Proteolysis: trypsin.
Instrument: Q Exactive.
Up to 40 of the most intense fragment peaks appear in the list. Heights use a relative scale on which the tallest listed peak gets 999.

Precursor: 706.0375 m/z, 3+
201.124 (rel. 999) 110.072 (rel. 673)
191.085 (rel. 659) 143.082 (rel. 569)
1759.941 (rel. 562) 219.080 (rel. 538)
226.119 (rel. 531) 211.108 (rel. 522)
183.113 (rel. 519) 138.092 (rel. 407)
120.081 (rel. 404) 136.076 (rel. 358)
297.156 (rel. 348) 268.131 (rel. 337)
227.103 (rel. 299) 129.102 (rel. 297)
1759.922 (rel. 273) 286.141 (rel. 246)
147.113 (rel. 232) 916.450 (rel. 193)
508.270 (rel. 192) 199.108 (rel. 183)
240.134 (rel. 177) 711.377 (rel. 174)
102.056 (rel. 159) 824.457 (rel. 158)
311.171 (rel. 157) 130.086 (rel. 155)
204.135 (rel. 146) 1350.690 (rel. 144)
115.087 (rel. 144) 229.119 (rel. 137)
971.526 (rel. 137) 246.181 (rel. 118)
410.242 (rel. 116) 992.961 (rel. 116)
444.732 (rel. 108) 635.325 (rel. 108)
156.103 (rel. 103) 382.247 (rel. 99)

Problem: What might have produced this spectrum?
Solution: EVGAPQAINQHFLFGNFVK [confident, 99%]

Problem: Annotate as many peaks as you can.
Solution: 102.06 [a1+], 110.07 [immonium H], 120.08 [immonium F], 129.10 [y1-H2O+], 130.09 [y1-NH3+], 147.11 [y1+], 201.12 [a2+], 211.11 [b2-H2O+], 226.12 [internal-PQ], 229.12 [b2+], 246.18 [y2+], 268.13 [b3-H2O+], 286.14 [b3+], 297.16 [internal-APQ], 410.24 [internal-PQAI], 635.33 [b7-H2O+], 711.38 [y6+], 824.46 [y7+], 971.53 [y8+], 1350.69 [y11+], 1759.92 [y15+]

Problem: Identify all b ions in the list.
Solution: b2 and b3.

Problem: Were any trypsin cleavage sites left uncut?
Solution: No.